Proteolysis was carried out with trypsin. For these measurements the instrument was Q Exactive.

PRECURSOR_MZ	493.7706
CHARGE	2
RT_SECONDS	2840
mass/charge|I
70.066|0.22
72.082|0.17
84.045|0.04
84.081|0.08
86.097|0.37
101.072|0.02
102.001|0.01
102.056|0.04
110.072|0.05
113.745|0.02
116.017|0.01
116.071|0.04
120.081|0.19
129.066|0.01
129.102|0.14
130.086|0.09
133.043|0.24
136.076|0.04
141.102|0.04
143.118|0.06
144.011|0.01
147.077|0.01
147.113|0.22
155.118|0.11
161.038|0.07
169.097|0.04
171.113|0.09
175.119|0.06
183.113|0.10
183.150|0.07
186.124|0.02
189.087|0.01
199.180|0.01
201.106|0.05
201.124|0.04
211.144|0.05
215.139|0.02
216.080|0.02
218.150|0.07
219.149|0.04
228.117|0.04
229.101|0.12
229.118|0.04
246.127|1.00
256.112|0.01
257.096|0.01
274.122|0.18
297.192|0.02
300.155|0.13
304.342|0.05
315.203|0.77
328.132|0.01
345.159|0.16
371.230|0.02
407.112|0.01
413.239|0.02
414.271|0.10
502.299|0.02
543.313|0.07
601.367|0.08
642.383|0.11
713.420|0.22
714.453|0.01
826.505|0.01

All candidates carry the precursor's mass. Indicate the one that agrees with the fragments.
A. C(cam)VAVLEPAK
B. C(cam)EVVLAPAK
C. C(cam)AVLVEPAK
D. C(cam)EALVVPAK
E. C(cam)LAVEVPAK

Option E, C(cam)LAVEVPAK. Matched b and y ions per candidate: 4 for A, 4 for B, 5 for C, 5 for D and 10 for E.

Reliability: firm
Annotation: 147.113 y1; 218.150 y2; 315.203 y3; 414.271 y4; 543.313 y5; 642.383 y6; 713.420 y7; 826.505 y8; 274.122 b2; 345.159 b3; 129.102 y1-H2O; 130.086 y1-NH3; 201.124 y2-NH3; 297.192 y3-H2O; 256.112 b2-H2O; 133.043 a1; 246.127 a2; 141.102 internal-PA-CO; 143.118 internal-AV-CO; 169.097 internal-PA; 171.113 internal-AV; 229.118 internal-VE; 300.155 internal-AVE; 413.239 internal-LAVE; 70.066 imm(P); 72.082 imm(V); 84.045 imm(E-H2O); 84.081 imm(K-NH3); 86.097 imm(L/I); 102.056 imm(E)